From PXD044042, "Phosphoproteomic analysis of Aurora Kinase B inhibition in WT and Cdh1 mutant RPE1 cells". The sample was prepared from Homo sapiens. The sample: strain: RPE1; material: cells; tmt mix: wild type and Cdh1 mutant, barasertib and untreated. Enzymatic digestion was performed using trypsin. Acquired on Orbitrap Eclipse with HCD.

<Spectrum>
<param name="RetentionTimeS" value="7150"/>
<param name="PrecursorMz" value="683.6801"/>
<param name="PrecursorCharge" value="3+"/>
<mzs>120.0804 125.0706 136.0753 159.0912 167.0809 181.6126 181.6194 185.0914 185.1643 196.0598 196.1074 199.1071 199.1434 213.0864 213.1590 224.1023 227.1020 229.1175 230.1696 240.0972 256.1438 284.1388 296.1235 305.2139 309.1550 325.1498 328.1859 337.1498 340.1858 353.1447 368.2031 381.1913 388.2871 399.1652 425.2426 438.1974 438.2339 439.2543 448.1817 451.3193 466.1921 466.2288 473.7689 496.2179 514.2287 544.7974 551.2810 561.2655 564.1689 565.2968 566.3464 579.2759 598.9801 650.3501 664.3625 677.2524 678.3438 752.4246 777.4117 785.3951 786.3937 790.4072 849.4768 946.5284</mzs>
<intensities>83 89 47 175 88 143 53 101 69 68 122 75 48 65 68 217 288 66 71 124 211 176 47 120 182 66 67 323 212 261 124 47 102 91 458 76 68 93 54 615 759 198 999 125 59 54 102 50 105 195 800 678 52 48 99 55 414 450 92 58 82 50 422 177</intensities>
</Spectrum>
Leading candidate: (+42.01)-AGS(+79.97)PELVVLDPPWDK(+304.21)
Estimated probability: 0.99
Next best: n/a
Elemental formula: C85[13C]7H143N18[15N]2O30P; Theoretical neutral mass: 2048.0192 Da; Precursor error: -0.4 ppm; Intensity explained: 75%; Bond coverage: 7 of 14
Fragment assignments: 159.0912 imm. W, 185.0914 int(DP-CO), 185.1643 int(LV-CO), 199.1071 int(PE-CO), 199.1434 int(VV), 213.0864 int(DP), 213.1590 int(LV), 227.1020 int(PE), 229.1175 int(LD), 240.0972 b3-H3PO4, 256.1438 int(PW-CO), 284.1388 int(PW), 305.2139 whole tag, 328.1859 int(VLD), 337.1498 b4-H3PO4, 340.1858 int(PEL), 368.2031 y3-NH3^2+, 381.1913 int(PPW), 399.1652 int(PWD), 425.2426 y4^2+, 439.2543 int(PELV), 451.3193 y1, 466.1921 b5-H3PO4, 473.7689 y5^2+, 496.2179 int(DPPW), 564.1689 b5, 566.3464 y2, 579.2759 b6-H3PO4, 677.2524 b6, 678.3438 b7-H3PO4, 752.4246 y3, 777.4117 b8-H3PO4, 849.4768 y4, 946.5284 y5